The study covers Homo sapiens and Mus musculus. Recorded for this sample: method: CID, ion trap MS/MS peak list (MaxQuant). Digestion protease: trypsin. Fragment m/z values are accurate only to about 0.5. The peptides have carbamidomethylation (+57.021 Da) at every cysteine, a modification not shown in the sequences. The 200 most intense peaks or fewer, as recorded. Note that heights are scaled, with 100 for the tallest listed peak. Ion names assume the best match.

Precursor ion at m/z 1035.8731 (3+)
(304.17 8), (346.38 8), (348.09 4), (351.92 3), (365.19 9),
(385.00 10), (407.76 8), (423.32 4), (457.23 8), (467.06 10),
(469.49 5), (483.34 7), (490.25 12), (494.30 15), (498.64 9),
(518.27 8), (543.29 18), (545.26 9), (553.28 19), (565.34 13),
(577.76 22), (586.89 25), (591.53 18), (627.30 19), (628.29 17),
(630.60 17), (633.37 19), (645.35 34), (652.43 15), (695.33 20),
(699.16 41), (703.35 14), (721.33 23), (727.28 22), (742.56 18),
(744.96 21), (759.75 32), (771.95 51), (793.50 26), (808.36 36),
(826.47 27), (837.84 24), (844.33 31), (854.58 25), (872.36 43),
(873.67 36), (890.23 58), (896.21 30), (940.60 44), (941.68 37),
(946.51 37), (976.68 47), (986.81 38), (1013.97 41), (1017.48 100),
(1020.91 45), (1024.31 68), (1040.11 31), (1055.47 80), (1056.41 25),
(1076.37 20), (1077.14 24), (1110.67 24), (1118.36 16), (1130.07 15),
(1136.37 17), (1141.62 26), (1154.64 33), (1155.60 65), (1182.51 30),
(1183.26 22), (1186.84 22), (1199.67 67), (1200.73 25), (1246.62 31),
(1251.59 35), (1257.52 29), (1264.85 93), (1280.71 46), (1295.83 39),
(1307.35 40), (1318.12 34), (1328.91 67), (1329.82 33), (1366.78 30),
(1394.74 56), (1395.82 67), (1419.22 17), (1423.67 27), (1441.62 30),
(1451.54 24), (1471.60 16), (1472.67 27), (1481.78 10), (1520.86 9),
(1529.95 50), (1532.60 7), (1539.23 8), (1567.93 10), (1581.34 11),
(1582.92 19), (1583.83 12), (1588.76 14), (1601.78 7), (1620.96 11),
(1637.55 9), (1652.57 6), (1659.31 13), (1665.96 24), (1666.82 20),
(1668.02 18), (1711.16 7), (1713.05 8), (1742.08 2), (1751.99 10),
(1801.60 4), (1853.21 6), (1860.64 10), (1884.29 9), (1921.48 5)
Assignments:
ion	m/z
y4	494.30
y5 +A	565.34
y9	1055.47
y10 +V	1154.64
b11	1295.83
b12 +V	1394.74
b15 +GDV	1665.96
b18^2 +GQT	976.68
y8 or b8	940.60
y9 isotope	1056.41
b15 isotope	1666.82
Proposed sequence: NIILEEGK[+43.0058]EILVGDVGQTVDDPYATFVK (0.35)
Measured neutral mass: 3104.597 Da